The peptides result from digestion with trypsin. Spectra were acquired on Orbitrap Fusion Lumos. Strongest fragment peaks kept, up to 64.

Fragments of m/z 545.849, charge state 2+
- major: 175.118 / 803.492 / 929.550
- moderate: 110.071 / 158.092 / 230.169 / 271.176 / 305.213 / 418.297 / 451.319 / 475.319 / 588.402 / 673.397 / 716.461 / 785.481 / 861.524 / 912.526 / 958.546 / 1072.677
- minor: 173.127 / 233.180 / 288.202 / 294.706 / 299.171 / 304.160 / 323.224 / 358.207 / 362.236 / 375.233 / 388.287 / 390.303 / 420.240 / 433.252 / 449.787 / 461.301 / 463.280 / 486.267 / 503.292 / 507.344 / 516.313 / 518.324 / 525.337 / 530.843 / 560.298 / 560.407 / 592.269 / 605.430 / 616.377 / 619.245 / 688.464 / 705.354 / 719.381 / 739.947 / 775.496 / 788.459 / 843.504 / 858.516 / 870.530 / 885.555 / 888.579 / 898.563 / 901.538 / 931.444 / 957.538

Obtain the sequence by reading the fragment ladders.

Given a precursor m/z of 545.849 and a charge of 2+, the neutral mass equals 1089.683 Da.

In the y series, reading runs from the C-terminus and begins at water plus a proton (19.018):
y1 175.118: +156.100 = R
y2 288.202: +113.084 = L/I
y3 375.233: +87.031 = S
y4 503.292: +128.059 = Q
y5 616.377: +113.085 = L/I
y6 673.397: +57.020 = G
From the last y ion to the intact peptide (MH+): 417.29 = L/I with the terminal +304.21

Start at 1.007 (a proton) and follow the b series from the N-terminus:
b1 418.297: +417.290 = L/I with the terminal +304.21
b2 475.319: +57.022 = G
b3 588.402: +113.083 = L/I
b4 716.461: +128.059 = Q
b5 803.492: +87.031 = S
Delta mass, final b ion to full peptide (MH+ minus water): 269.19 = a gap consistent with L/I + R

Peptide: [+304.2071]-LGLQSLR | calculated mass: 1089.683 Da. Telling L from I takes more than these masses.

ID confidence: 0.99
Interpreted peaks: 158.09 y1-NH3+ | 175.12 y1+ | 271.18 y2-NH3+ | 288.20 y2+ | 299.17 int GLQ | 305.21 tag ion | 358.21 y3-NH3+ | 375.23 y3+ | 390.30 a1+ | 418.30 b1+ | 475.32 b2+ | 486.27 y4-NH3+ | 503.29 y4+ | 560.41 a3+ | 588.40 b3+ | 616.38 y5+ | 673.40 y6+ | 688.46 a4+ | 716.46 b4+ | 775.50 a5+ | 785.48 b5-H2O+ | 803.49 b5+ | 898.56 b6-H2O+